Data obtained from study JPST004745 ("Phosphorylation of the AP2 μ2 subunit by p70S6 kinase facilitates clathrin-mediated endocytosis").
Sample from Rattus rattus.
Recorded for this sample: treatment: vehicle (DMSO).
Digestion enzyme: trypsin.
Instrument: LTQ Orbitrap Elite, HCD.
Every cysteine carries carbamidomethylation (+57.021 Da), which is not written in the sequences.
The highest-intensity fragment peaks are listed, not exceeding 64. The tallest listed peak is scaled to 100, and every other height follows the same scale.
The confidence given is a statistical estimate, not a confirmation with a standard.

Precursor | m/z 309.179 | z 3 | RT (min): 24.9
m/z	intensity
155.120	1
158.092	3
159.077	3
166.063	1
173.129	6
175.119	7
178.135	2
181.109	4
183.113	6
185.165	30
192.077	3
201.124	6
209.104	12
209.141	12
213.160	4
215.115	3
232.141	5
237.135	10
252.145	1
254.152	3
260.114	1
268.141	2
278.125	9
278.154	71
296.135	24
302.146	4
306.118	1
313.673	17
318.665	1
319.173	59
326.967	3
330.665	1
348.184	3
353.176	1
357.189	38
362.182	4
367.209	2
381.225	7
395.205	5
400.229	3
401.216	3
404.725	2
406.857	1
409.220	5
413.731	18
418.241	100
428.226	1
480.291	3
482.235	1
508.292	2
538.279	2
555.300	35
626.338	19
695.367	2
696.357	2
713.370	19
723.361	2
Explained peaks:
158.092,y1-NH3
159.077,internal SA
173.129,internal LS-CO
175.119,y1
181.109,internal AH-CO
183.113,internal LS-H2O
185.165,a2
201.124,internal LS
209.104,internal AH
209.141,internal HV-CO
213.160,b2
215.115,y2-NH3
232.141,y2
237.135,internal HV
278.125,internal SAH-H2O
278.154,y5²⁺
296.135,internal SAH
302.146,y3-NH3
313.673,y6²⁺
319.173,y3
348.184,y7-H2O²⁺
357.189,y7²⁺
395.205,internal SAHV
400.229,y4-H2O
401.216,y4-NH3
404.725,y8-H2O²⁺
409.220,internal LSAH
413.731,y8²⁺
418.241,y4
480.291,a5
508.292,b5
538.279,y5-NH3
555.300,y5
626.338,y6
713.370,y7
Assignment: VLSAHVSGR [99%]
Modified residues: none; Elemental formula: C39H68N14O12; Matched intensity: 92%; Bonds covered: 8 of 8; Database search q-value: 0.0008; Source protein: AP-2 complex subunit mu (Ap2m1, P84092); Measured neutral mass: 924.515 Da; Specificity: one end was not made by the enzyme; Residues whose order the peaks leave open: none